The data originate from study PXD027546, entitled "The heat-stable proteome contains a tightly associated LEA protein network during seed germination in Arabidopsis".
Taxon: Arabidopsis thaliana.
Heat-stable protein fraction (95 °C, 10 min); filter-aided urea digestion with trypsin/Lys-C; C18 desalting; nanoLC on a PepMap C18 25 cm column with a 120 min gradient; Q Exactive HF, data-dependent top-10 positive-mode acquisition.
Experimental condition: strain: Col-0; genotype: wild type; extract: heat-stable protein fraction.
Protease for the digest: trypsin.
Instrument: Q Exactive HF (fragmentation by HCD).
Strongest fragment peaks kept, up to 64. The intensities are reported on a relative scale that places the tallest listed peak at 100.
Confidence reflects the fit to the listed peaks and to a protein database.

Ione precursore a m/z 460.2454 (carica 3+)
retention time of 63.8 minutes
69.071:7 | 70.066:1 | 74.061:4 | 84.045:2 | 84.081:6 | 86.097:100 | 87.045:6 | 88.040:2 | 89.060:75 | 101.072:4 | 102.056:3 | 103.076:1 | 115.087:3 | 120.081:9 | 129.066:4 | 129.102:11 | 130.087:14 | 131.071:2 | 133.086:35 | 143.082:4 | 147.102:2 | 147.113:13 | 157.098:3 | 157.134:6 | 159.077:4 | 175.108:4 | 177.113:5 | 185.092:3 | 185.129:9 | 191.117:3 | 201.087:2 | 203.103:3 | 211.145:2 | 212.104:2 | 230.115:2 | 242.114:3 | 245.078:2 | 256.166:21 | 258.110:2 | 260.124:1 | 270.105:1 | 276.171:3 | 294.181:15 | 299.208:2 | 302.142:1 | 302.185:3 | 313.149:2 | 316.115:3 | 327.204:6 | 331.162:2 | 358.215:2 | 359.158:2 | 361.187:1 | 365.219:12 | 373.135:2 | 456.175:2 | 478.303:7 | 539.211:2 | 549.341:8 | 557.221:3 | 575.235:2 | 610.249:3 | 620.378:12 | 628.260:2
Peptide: TTGAEDAIAALAFK
Conf.: very high
Mods: none
Elemental formula: C61H99N15O21
Calculated mass: 1377.7140 Da
Precursor error: +0.3 ppm
Intensity explained: 67%
Bond coverage: 10 of 13
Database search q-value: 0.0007
Precursor neutral mass: 1377.714 Da
Residues the ladder does not order: E5-D6, A7-I8
Identified fragments: 86.097 immonium L/I; 256.166 int(AIA); 294.181 y2; 130.087 y1-NH3; 147.113 y1; 620.378 y6; 365.219 y3; 129.102 y1-H2O; 185.129 int(AI); 120.081 immonium F; 549.341 y5; 478.303 y4; 327.204 int(AIAA); 157.134 int(AI-CO); 84.081 immonium K-NH3; 101.072 int(GA-CO); 129.066 int(GA); 74.061 y1++; 143.082 int(AA); 175.108 a2; 159.077 int(TG); 242.114 b3-H2O; 185.092 b2-H2O; 115.087 int(AA-CO); 203.103 b2; 557.221 b6-H2O; 316.115 int(AED); 276.171 y2-H2O; 102.056 immonium E; 575.235 b6; 201.087 int(AE); 88.040 immonium D; 373.135 int(GAED); 245.078 int(ED); 84.045 immonium E-H2O; 331.162 b4; 359.158 int(TGAE); 258.110 int(GAE); 313.149 b4-H2O; 212.104 int(TGA-H2O); 628.260 b7-H2O; 230.115 int(TGA); 260.124 b3